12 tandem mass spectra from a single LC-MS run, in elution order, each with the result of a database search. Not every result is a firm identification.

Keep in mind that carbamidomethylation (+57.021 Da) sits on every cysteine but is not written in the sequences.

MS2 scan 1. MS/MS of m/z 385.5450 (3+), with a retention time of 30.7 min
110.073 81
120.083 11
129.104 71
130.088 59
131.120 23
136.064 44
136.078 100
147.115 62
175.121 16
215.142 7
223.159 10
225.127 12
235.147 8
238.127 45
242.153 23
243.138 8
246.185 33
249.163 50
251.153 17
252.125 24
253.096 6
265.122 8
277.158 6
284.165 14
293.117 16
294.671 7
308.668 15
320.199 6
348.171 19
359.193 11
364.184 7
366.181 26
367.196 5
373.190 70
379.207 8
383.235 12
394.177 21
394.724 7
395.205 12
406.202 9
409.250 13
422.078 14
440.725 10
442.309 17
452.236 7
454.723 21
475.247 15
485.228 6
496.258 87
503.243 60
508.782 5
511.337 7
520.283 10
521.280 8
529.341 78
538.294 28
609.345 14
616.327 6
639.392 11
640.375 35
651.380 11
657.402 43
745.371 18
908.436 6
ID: HLDHIEYVK as its M+1 isotope
Match confidence: very high
Fragment annotation:
110.07 immonium H
129.10 y(1)-H2O
130.09 y(1)-NH3
136.08 immonium Y
147.12 y(1)
215.14 int IE-CO
223.16 a(2)
225.13 int IE-H2O
243.14 int IE
246.19 y(2)
251.15 b(2)
252.13 b(4) 2+
253.10 int DH
265.12 int EY-CO
293.12 int EY
308.67 b(5) 2+
348.17 b(3)-H2O
364.18 b(6)-H2O 2+
366.18 b(3)
373.19 b(6) 2+
379.21 p-H2O 3+
394.72 y(6) 2+
406.20 int IEY
409.25 y(3)
452.24 y(7) 2+
454.72 b(7) 2+
475.25 a(4)
485.23 b(4)-H2O
503.24 b(4)
508.78 y(8) 2+
520.28 y(4)-H2O
538.29 y(4)
616.33 b(5)
651.38 y(5)
745.37 b(6)
908.44 b(7)

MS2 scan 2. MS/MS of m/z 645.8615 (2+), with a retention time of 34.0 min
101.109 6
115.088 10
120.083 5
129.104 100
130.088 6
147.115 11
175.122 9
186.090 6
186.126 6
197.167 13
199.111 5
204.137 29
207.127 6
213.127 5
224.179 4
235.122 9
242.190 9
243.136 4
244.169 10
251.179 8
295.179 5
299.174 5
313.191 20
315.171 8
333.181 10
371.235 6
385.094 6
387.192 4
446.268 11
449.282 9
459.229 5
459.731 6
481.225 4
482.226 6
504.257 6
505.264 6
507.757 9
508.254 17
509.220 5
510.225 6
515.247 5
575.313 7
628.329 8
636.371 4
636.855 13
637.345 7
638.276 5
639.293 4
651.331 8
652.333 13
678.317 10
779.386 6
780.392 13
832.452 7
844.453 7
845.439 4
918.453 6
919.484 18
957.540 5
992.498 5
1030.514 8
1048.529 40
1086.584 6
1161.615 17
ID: KIESGSIELEGK as its M+1 isotope
Match confidence: very high
Fragment annotation:
101.11 a(1)
129.10 y(1)-H2O
130.09 y(1)-NH3
147.12 y(1)
186.13 y(2)-H2O
204.14 y(2)
224.18 b(2)-H2O
242.19 b(2)
315.17 y(3)-H2O
333.18 y(3)
371.24 b(3)
387.19 int IESG
446.27 y(4)
575.31 y(5)
832.45 y(8)
844.45 b(8)
919.48 y(9)
957.54 b(9)
1030.51 y(10)-H2O
1048.53 y(10)
1086.58 b(10)
1161.62 y(11)

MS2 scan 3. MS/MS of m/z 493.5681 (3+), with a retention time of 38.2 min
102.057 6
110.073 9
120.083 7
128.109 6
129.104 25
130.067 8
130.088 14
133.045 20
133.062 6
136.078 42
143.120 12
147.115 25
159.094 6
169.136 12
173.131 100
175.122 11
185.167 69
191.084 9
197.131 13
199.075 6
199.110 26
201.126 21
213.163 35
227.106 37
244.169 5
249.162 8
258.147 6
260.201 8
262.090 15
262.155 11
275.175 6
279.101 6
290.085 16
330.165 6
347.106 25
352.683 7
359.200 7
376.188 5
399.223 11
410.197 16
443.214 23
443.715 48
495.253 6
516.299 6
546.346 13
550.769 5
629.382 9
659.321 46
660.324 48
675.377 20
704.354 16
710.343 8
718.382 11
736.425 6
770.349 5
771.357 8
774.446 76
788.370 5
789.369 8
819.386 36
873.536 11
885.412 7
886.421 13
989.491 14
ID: SICEGLN(+0.98)GTFHSR
Match confidence: very high
Fragment annotation:
102.06 immonium E
110.07 immonium H
120.08 immonium F
133.05 immonium C(cam)
173.13 a(2)
175.12 y(1)
201.13 b(2)
262.16 y(2)
347.11 int CEG
352.68 y(6) 2+
410.20 y(7) 2+
495.25 y(9) 2+
550.77 y(10)-H2O 2+
704.35 y(6)
819.39 y(7)
989.49 y(9)

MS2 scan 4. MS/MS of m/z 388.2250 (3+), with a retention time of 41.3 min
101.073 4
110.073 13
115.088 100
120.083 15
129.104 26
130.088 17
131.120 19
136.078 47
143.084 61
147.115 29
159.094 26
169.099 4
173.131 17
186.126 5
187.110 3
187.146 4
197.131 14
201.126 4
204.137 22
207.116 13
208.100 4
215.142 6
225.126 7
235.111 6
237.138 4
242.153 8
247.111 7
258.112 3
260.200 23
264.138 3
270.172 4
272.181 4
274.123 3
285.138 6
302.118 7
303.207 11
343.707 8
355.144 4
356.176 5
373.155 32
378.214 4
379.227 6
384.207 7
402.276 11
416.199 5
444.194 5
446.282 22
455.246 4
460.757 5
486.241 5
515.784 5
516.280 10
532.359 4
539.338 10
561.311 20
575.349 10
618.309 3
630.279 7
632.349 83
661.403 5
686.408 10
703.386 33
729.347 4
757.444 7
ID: LQYAFHVVGK as its M+1 isotope
Match confidence: very high
Fragment annotation:
101.07 immonium Q
110.07 immonium H
120.08 immonium F
129.10 y(1)-H2O
130.09 y(1)-NH3
136.08 immonium Y
147.12 y(1)
186.13 y(2)-H2O
187.11 y(2)-NH3
204.14 y(2)
225.13 b(2)-NH3
242.15 b(2)
270.17 y(5) 2+
303.21 y(3)
343.71 y(6) 2+
356.18 int AFH
379.23 y(7) 2+
384.21 int FHV
402.28 y(4)
455.25 int AFHV
460.76 y(8) 2+
516.28 y(9)-NH3 2+
539.34 y(5)
686.41 y(6)
757.44 y(7)

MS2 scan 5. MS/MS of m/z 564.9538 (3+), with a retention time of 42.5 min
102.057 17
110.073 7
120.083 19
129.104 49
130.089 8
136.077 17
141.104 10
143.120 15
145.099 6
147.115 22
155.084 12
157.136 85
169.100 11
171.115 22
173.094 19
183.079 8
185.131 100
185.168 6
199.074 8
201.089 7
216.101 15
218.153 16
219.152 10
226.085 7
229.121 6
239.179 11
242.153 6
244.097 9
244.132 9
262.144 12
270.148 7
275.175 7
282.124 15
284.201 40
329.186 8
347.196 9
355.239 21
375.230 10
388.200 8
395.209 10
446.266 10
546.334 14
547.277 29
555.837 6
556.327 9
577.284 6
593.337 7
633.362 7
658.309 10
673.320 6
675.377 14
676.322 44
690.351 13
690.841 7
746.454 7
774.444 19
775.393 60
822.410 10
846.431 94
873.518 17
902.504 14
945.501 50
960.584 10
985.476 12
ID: EALGSHIYNN(+0.98)FVEAK
Match confidence: low
Other possibilities: EALGSHIYN(+0.98)NFVEAK - low
Fragment annotation (first sequence):
102.06 a(1)
110.07 immonium H
120.08 immonium F
129.10 y(1)-H2O
130.09 y(1)-NH3
136.08 immonium Y
147.12 y(1)
173.09 a(2)
183.08 b(2)-H2O
201.09 b(2)
218.15 y(2)
329.19 y(3)-H2O
347.20 y(3)
446.27 y(4)
577.28 b(6)-H2O
593.34 y(5)
822.41 y(7)
985.48 b(9)

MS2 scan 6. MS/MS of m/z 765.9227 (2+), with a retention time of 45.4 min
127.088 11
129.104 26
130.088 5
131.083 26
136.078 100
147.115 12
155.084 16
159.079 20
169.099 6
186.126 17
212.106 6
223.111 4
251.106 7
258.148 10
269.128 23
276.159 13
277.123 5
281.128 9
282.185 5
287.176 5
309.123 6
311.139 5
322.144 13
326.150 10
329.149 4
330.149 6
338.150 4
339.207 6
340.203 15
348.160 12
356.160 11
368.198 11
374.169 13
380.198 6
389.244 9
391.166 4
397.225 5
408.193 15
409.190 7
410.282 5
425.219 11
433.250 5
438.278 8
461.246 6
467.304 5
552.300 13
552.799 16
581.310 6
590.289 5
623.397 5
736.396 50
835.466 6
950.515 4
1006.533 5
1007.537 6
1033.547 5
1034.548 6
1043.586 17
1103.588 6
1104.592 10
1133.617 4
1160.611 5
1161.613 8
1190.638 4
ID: SSAGAIPLNIETQTK as its M+1 isotope
Match confidence: low
Fragment annotation:
130.09 y(1)-NH3
147.12 y(1)
356.16 b(5)-H2O
374.17 b(5)
1043.59 y(9)

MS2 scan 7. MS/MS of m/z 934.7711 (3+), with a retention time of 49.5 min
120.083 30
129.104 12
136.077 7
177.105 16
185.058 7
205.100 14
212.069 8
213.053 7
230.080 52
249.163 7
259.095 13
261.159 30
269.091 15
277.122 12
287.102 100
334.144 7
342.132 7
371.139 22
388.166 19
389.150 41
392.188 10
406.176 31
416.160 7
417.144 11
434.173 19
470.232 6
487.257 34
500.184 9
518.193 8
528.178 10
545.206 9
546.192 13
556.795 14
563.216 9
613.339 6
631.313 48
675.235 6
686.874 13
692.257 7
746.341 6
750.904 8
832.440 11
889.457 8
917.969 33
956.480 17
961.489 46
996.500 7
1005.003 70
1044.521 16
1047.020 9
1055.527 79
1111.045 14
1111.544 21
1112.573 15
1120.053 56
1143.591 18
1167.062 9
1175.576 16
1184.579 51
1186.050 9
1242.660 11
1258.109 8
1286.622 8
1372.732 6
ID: DNGFEETSSGNYQFIRPLDGSPENK as its M+1 isotope
Match confidence: very high
Fragment annotation:
120.08 immonium F
129.10 y(1)-H2O
136.08 immonium Y
177.11 int GF-CO
205.10 int GF
212.07 b(2)-H2O
213.05 b(2)-NH3
230.08 b(2)
259.10 int EE
261.16 y(2)
269.09 b(3)-H2O
277.12 int FE
287.10 b(3)
334.14 int GFE
406.18 a(4)
416.16 b(4)-H2O
417.14 b(4)-NH3
434.17 b(4)
470.23 y(4)-NH3
487.26 y(4)
545.21 b(5)-H2O
546.19 b(5)-NH3
556.80 y(10) 2+
563.22 b(5)
613.34 y(11) 2+
631.31 y(6)
675.24 b(6)-NH3
686.87 y(12) 2+
692.26 b(6)
746.34 y(7)
750.90 y(13) 2+
832.44 y(14) 2+
889.46 y(15) 2+
917.97 y(16) 2+
956.48 y(9)
961.49 y(17) 2+
1005.00 y(18) 2+
1047.02 y(19)-NH3 2+
1055.53 y(19) 2+
1111.05 y(20)-H2O 2+
1111.54 y(20)-NH3 2+
1120.05 y(20) 2+
1175.58 y(21)-H2O 2+
1184.58 y(21) 2+
1258.11 y(22) 2+
1286.62 y(23) 2+
1372.73 y(12)

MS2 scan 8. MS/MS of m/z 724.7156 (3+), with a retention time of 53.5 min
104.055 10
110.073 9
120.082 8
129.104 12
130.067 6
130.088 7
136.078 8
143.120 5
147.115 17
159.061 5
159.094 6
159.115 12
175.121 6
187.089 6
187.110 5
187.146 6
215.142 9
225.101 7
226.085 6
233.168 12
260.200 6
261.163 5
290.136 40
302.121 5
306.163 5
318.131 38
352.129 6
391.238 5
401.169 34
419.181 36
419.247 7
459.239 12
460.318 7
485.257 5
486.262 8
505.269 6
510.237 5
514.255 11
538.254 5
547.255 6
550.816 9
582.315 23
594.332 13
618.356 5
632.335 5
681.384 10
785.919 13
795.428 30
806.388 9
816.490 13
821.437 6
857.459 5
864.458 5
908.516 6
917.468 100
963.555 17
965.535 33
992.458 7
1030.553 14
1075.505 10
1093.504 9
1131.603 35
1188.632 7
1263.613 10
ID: SVGEHPQAADTLGINVYLMR as its M+1 isotope
Match confidence: very high
Fragment annotation:
104.06 immonium M
110.07 immonium H
136.08 immonium Y
159.12 a(2)
175.12 y(1)
187.11 b(2)
306.16 y(2)
419.25 y(3)
510.24 b(5)
538.25 b(11)-H2O 2+
547.26 b(11) 2+
582.32 y(4)
681.38 y(5)
795.43 y(6)
806.39 b(8)
908.52 y(7)
965.54 y(8)
992.46 b(10)
1093.50 b(11)
1263.61 b(13)

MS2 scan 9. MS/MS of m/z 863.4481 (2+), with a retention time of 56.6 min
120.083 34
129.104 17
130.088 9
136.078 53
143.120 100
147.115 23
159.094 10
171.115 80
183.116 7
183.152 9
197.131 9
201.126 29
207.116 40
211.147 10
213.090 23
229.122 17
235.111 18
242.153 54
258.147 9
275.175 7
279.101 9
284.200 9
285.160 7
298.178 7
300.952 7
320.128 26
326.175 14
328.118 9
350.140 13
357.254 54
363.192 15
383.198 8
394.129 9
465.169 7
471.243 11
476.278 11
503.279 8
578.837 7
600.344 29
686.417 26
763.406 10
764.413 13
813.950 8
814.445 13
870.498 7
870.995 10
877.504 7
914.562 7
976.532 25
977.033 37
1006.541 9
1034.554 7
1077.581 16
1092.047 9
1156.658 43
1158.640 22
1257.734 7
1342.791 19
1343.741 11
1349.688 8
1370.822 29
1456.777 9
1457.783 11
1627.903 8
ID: EVFGDVAELYPDLQK as its M+3 isotope
Match confidence: moderate
Fragment annotation:
120.08 immonium F
129.10 y(1)-H2O
130.09 y(1)-NH3
136.08 immonium Y
147.12 y(1)
201.13 a(2)
229.12 b(2)
258.15 y(2)-NH3
275.18 y(2)
600.34 y(5)
763.41 y(6)
764.41 y(6) isotope

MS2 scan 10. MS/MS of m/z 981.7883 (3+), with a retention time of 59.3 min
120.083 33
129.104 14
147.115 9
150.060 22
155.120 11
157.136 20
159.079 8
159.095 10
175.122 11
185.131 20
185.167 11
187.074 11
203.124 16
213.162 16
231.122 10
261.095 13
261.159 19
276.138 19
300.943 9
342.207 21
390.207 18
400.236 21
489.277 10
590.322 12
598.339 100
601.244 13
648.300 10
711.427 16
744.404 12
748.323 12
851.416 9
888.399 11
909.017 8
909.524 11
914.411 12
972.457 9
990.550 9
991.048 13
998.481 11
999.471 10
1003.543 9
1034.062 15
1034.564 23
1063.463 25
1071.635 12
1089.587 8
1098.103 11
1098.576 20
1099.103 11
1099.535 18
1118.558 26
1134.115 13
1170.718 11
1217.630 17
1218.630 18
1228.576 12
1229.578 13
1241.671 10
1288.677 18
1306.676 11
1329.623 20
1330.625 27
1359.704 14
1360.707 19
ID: ALFQTM(+15.99)LDKLEEDDDVSEVFHNAEM as its M+1 isotope
Match confidence: high
Fragment annotation:
120.08 immonium F
150.06 y(1)
157.14 a(2)
185.13 b(2)
261.10 y(2)-H2O
601.24 y(5)
748.32 y(6)
1063.46 y(9)
1288.68 b(11)-H2O
1306.68 b(11)

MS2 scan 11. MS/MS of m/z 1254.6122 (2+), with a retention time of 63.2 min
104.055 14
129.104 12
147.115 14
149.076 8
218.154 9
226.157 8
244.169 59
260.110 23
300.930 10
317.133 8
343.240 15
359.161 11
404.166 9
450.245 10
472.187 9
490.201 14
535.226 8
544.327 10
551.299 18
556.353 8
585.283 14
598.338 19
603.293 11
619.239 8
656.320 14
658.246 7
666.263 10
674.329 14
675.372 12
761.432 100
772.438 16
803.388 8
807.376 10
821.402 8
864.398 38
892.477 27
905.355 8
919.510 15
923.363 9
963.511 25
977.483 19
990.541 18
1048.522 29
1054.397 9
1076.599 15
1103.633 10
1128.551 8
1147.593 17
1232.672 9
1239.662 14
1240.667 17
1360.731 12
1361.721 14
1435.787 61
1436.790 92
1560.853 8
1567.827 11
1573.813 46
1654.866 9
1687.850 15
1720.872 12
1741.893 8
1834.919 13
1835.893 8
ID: MQGSFDTSSMPVYLAMPITTMAK as its M+1 isotope
Match confidence: very high
Fragment annotation:
104.06 immonium M
129.10 y(1)-H2O
147.12 y(1)
218.15 y(2)
260.11 b(2)
317.13 b(3)
404.17 b(4)
450.25 y(4)
551.30 y(5)
666.26 b(6)
761.43 y(7)
892.48 y(8)
923.36 b(9)-H2O
963.51 y(9)
1076.60 y(10)
1239.66 y(11)
1240.67 y(11) isotope
1435.79 y(13)
1436.79 y(13) isotope

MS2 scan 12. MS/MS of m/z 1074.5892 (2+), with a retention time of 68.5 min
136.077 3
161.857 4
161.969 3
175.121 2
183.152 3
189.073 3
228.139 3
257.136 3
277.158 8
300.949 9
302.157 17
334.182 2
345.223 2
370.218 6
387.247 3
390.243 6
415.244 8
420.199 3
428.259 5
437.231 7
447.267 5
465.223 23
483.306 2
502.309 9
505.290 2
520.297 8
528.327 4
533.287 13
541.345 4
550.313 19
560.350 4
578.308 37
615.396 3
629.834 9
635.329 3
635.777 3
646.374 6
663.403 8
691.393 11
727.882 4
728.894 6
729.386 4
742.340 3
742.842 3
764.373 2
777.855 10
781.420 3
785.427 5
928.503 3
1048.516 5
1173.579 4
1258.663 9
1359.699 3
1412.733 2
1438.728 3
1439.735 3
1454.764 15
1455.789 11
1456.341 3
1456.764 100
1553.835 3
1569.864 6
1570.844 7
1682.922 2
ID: GMLYLIPTPIGNLEDMTIR as its M+1 isotope
Match confidence: very high
Fragment annotation:
136.08 immonium Y
175.12 y(1)
189.07 b(2)
228.14 int NL
277.16 int LY
302.16 b(3)
390.24 int LYL
437.23 a(4)
465.22 b(4)
520.30 y(4)
550.31 a(5)
578.31 b(5)
629.83 y(11) 2+
635.33 y(5)
663.40 a(6)
691.39 b(6)
728.89 y(13) 2+
764.37 y(6)
785.43 y(14) 2+
1048.52 y(9)
1258.66 y(11)
1359.70 y(12)
1439.74 y(13)-NH3
1456.76 y(13)
1569.86 y(14)
1682.92 y(15)

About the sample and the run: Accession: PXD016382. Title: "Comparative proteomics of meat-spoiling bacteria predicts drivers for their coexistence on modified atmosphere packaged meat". Cells lysed in 8 M urea by bead beating, reduced (DTT), alkylated (chloroacetamide), trypsin digested, desalted; nanoLC C18 50 min gradient on Q Exactive HF-X, DDA, HCD, positive mode, label-free quantification. The enzyme used for digestion was trypsin. Mass spectrometer Q Exactive HF-X, fragmentation HCD.